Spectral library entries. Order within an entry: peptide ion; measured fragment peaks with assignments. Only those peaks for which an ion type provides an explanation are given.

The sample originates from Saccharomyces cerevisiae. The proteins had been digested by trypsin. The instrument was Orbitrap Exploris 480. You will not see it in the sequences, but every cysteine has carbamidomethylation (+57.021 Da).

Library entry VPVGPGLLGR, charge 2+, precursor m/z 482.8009
169.134 : 51% <a2>
175.119 : 7% <y1>
197.129 : 41% <b2>
433.265 : 28% <y9^2>
612.385 : 23% <y6>
669.405 : 100% <y7>
768.474 : 43% <y8>
865.524 : 17% <y9>
Reliability: 0.99

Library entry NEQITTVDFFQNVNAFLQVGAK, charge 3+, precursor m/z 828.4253
101.072 : 25% <imm. Q>
120.081 : 100% <imm. F>
129.067 : 8% <internal-GA>
129.103 : 7% <y1-H2O>
130.087 : 7% <y1-NH3>
147.113 : 16% <y1>
186.125 : 8% <internal-NV-CO>
214.119 : 10% <internal-NV>
216.099 : 12% <a2>
218.150 : 5% <y2>
226.084 : 13% <b2-H2O>
235.108 : 5% <internal-DF-CO>
242.151 : 8% <internal-QI>
243.109 : 8% <internal-QN>
244.093 : 26% <b2>
263.103 : 7% <internal-DF>
275.171 : 34% <y3>
276.135 : 17% <internal-FQ>
333.156 : 9% <internal-NAF>
355.126 : 13% <b3-NH3>
372.152 : 69% <b3>
374.240 : 32% <y4>
389.218 : 4% <internal-FLQ>
390.176 : 5% <internal-FQN>
502.300 : 14% <y5>
568.269 : 5% <b5-H2O>
586.284 : 9% <b5>
615.384 : 27% <y6>
669.324 : 6% <b6-H2O>
762.450 : 31% <y7>
768.393 : 8% <b7-H2O>
786.402 : 7% <b7>
833.487 : 24% <y8>
901.422 : 6% <b8>
930.506 : 10% <y9-NH3>
947.532 : 66% <y9>
1030.494 : 5% <b9-H2O>
1046.602 : 17% <y10>
1160.645 : 26% <y11>
1288.698 : 6% <y12>
Reliability: 0.99

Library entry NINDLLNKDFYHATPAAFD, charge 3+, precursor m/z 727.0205
110.072 : 9% <imm. H>
120.081 : 100% <imm. F>
134.045 : 9% <y1>
136.076 : 2% <imm. Y>
141.103 : 2% <internal-PA-CO>
169.098 : 4% <internal-PA>
191.119 : 4% <internal-AF-CO>
200.140 : 20% <a2>
209.104 : 2% <internal-HA>
219.113 : 2% <internal-AF>
228.135 : 7% <b2>
230.079 : 2% <internal-ND>
240.135 : 4% <internal-PAA>
270.145 : 3% <internal-ATP>
281.114 : 19% <y2>
310.152 : 2% <internal-HAT>
343.163 : 5% <internal-IND>
456.245 : 2% <internal-INDL>
457.206 : 5% <b4>
553.262 : 2% <b5-NH3>
570.286 : 2% <b5>
744.368 : 4% <b12^2>
779.888 : 3% <b13^2>
780.391 : 4% <b7-NH3>
821.406 : 2% <b14-H2O^2>
821.896 : 4% <b14-NH3^2>
830.412 : 6% <b14^2>
1350.676 : 3% <b11>
Reliability: 0.99